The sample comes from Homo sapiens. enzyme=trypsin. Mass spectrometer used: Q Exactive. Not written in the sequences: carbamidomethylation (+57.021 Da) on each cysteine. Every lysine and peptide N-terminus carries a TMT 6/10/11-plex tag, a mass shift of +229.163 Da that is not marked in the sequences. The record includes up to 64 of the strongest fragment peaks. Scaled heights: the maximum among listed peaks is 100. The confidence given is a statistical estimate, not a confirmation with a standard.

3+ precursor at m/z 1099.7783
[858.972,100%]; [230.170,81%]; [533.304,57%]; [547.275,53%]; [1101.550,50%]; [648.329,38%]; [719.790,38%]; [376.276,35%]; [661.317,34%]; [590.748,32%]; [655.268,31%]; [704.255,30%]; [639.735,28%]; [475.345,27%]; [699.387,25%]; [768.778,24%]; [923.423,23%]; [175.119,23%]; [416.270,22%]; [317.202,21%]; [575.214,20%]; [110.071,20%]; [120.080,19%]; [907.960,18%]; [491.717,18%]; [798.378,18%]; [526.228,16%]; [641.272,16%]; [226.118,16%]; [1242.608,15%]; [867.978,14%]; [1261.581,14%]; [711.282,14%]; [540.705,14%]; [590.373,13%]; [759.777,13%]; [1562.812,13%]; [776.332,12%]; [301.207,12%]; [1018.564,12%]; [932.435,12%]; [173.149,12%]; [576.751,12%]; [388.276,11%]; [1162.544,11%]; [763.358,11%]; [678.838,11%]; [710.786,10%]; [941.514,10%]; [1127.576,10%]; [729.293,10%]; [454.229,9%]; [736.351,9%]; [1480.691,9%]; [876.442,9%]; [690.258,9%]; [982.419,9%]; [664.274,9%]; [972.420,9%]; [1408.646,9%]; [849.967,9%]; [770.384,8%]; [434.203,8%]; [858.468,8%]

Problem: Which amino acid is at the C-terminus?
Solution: Residue: arginine (R).

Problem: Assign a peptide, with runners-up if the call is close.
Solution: AMDNHS[Phospho]DS[Phospho]EEELAAFCPQLDDSTVAR 0.99

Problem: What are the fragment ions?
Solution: 230.170 = cleaved tag, 533.304 = y5, 547.275 = b3, 1101.550 = y10, 648.329 = y6, 661.317 = b4, 704.255 = b10-H3PO4 2+, 639.735 = b9-H3PO4 2+, 768.778 = b11-H3PO4 2+, 175.119 = y1, 575.214 = b8-H3PO4 2+, 110.071 = imm H, 120.080 = imm F, 491.717 = b7-H3PO4 2+, 798.378 = b5, 1261.581 = y11, 540.705 = b7 2+, 301.207 = b1, 763.358 = y7, 454.229 = internal PQLD, 876.442 = y8, 982.419 = b7-H3PO4, 1408.646 = y12, 770.384 = a5, 434.203 = b6-H3PO4 2+

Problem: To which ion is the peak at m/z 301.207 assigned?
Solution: The signal at m/z 301.207 corresponds to b1, namely the first residue (A), charge 1+.

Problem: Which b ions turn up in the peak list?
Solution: b1, b3, b4, b5 and b7.

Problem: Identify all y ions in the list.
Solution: y1, y5, y6, y7, y8, y10, y11 and y12.